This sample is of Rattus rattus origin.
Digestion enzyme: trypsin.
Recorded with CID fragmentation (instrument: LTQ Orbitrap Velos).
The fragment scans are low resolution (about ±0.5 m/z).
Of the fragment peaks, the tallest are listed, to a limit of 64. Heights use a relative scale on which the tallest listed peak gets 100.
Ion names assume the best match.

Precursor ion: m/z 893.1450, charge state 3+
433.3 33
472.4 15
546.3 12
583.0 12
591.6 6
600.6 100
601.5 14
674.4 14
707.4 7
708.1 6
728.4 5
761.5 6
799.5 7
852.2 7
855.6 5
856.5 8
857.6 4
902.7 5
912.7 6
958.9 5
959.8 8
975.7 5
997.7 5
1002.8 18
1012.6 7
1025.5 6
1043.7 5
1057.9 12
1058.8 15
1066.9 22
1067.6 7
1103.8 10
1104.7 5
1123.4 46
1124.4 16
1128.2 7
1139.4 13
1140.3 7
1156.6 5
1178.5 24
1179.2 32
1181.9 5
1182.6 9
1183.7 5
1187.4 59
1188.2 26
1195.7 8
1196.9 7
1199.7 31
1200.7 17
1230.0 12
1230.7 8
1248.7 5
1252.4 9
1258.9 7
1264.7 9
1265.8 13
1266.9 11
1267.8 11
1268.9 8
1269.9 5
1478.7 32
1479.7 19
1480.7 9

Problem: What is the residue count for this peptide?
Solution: Residues: 21.

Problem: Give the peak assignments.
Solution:
- 472.4: y4
- 1199.7: y11
- 600.6: y11++
- 707.4: y13++ +VD
- 852.2: y15++ +C(+57.02)E
- 902.7: y16++ +T
- 1002.8: y18++ +SL
- 1066.9: y19++ +Q
- 1123.4: y20++ +I
- 433.3: b1 +(+304.21)-Q
- 546.3: b2 +I
- 674.4: b3 +Q
- 761.5: b4 +S
- 975.7: b6 +LT
- 1264.7: b8 +C(+57.02)E
- 1478.7: b10 +VD
- 1103.8: b17++
- 1139.4: b18++ +A
- 1195.7: b19++ +L
- 1252.4: b20++ +L
- 799.5: y7-NH3
- 855.6: y8-H2O
- 1012.6: y9-NH3
- 1182.6: y11-NH3
- 1183.7: y11-NH3 iso1
- 1200.7: y11 iso1
- 1479.7: b10 iso1

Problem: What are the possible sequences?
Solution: (+304.21)-QIQSLTC(+57.02)EVDGLRGTNEALLR, probability 99%

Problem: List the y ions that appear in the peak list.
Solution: y4, y11, y13, y15, y16, y18, y19 and y20.

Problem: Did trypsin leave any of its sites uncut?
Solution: 1: after R13.

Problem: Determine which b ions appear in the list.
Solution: b1, b2, b3, b4, b6, b8, b10, b17, b18, b19 and b20.